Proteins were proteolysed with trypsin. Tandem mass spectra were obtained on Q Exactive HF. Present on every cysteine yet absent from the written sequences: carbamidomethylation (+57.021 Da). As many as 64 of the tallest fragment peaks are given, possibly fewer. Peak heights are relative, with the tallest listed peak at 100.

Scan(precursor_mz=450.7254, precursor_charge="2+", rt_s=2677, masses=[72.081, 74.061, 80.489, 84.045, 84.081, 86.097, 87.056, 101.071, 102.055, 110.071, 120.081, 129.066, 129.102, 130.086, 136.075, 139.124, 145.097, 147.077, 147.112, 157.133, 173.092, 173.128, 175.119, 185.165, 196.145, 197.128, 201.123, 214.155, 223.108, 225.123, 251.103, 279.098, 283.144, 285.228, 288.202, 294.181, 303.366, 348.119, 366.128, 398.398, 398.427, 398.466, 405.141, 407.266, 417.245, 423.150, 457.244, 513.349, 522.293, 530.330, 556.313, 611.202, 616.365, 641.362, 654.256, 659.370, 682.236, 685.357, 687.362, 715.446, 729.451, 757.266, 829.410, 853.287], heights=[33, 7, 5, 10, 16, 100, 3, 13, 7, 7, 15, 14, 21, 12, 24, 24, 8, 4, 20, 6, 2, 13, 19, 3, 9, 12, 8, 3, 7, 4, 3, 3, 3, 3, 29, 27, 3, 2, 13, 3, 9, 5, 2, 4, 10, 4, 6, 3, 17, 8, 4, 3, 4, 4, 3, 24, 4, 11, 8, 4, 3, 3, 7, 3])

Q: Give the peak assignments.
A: 86.10 = immonium L/I, 294.18 = y(2), 136.08 = immonium Y, 129.10 = y(1)-H2O, 147.11 = y(1), 522.29 = y(4), 84.08 = immonium K-NH3, 120.08 = immonium F, 129.07 = b(2), 101.07 = a(2), 366.13 = int SYD, 130.09 = y(1)-NH3, 685.36 = y(5), 829.41 = y(7), 407.27 = y(3), 423.15 = int GSYD, 348.12 = int SYD-H2O

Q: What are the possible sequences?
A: AGSYDIFK - 99%

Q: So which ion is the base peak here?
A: The ion observed at m/z 86.097 is immonium L/I. It represents the immonium ion of leucine or isoleucine.

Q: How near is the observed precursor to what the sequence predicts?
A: Theoretical m/z 450.7267; mass error -2.9 ppm.